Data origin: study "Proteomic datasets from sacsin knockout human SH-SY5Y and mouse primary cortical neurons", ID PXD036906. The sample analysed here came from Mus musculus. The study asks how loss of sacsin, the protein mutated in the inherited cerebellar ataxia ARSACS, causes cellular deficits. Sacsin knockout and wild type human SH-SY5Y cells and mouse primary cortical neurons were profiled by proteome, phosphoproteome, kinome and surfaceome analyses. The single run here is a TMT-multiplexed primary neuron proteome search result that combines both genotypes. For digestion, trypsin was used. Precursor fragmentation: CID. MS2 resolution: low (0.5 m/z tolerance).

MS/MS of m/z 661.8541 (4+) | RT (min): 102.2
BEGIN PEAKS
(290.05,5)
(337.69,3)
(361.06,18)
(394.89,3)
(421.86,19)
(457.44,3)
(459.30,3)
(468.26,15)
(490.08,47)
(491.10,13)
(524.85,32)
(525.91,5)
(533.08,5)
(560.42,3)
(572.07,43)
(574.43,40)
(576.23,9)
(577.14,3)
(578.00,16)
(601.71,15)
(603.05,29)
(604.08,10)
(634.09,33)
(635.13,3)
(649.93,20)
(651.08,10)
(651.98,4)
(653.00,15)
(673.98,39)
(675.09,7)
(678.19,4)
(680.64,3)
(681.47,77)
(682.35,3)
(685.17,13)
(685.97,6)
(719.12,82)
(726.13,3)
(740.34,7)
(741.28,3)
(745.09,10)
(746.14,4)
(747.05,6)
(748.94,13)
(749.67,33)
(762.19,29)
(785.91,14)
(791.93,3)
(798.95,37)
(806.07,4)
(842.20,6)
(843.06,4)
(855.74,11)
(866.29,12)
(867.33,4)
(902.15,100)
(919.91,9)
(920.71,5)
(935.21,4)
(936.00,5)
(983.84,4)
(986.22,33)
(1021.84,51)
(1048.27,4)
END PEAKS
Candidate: (tmt)-VFTTQELVQAFTHAPAALEADR 99%
Mods: a TMT 6/10/11-plex tag on the N-terminus; Calculated mass: 2643.3860 Da; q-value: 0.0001; Protein match: Activator of 90 kDa heat shock protein ATPase homolog 1 (Ahsa1, Q8BK64); Position in protein: 225-246; Species: Mus musculus; Measured neutral mass: 2643.387 Da; Stretches of unproven order: V1-T4, T12-H13, D21-R22
Annotated peaks:
y2	290.05
y6^2	337.69
y3	361.06
y8^2	421.86
b6^2	468.26
y4	490.08
y4 iso1	491.10
y11^2	576.23
y5	603.05
y5 iso1	604.08
y12^2	649.93
y6 or b10^2	673.98
b4	678.19
y13^2	685.17
y7	745.09
y7 iso1	746.14
y14^2	749.67
y15^2	798.95
y8	842.20
y8 iso1	843.06
y16^2	855.74
b13^2	866.29
b14^2	902.15
y17^2	919.91
b6	935.21
y18^2	983.84
b16^2	986.22
b17^2	1021.84